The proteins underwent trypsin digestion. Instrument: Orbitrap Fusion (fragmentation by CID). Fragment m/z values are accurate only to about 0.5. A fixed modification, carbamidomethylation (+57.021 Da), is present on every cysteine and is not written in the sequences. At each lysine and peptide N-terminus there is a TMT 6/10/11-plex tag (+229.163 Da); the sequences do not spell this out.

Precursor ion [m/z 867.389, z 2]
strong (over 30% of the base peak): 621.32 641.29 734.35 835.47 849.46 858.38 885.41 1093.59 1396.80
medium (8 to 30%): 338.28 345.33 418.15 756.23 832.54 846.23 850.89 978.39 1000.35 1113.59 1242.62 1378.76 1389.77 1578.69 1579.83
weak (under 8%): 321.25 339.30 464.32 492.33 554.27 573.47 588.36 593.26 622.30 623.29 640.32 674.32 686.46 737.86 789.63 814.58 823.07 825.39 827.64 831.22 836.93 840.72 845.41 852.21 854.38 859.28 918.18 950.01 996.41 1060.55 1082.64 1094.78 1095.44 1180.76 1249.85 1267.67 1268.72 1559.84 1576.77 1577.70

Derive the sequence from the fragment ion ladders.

The precursor m/z of 867.389 at charge 2+ translates to a neutral mass of 1732.763 Da.

y series, C-terminal end first, starting from the mass of water plus a proton (19.018):
y2 338.28: +319.26 = tentatively R + Y, order unknown
y4 554.27: +215.99 = tentatively D + T, or E + S, order unknown
y5 641.29: +87.02 = S
y6 756.23: +114.94 = D
y7 885.41: +129.18 = E
y8 1000.35: +114.94 = D
y9 1113.59: +113.24 = L/I
y10 1242.62: +129.03 = E
y11 1389.77: +147.15 = F
Going from the last y ion to the whole peptide (MH+): 344.00 = D with the terminal +229.16

b series | from N-terminus | start H+ (1.007):
b1 345.33: +344.32 = D with the terminal +229.16
b2 492.33: +147.00 = F
b3 621.32: +128.99 = E
b4 734.35: +113.03 = L/I
b5 849.46: +115.11 = D
b6 978.39: +128.93 = E
b7 1093.59: +115.20 = D
b8 1180.76: +87.17 = S
b9 1267.67: +86.91 = S
b10 1396.80: +129.13 = E
b11 1559.84: +163.04 = Y
From the final b ion to the whole peptide (MH+ minus water): 155.92 = R

DFEIDEDSSEYR is the matched peptide, and its calculated mass is 1732.763 Da. The mass differences alone cannot distinguish L from I.

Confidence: 0.99
Fragment ions: 321.25: y(2)-17 | 338.28: y(2) | 345.33: b(1) | 464.32: a(2) | 492.33: b(2) | 554.27: y(4) | 593.26: a(3) | 621.32: b(3) | 622.30: b(3) M+1 | 623.29: y(5)-18 | 641.29: y(5) | 734.35: b(4) | 756.23: y(6) | 849.46: b(5) | 858.38: parent-18^2 | 885.41: y(7) | 978.39: b(6) | 1000.35: y(8) | 1093.59: b(7) | 1094.78: b(7) M+1 | 1095.44: y(9)-18 | 1113.59: y(9) | 1180.76: b(8) | 1242.62: y(10) | 1267.67: b(9) | 1268.72: b(9) M+1 | 1378.76: b(10)-18 | 1389.77: y(11) | 1396.80: b(10) | 1559.84: b(11)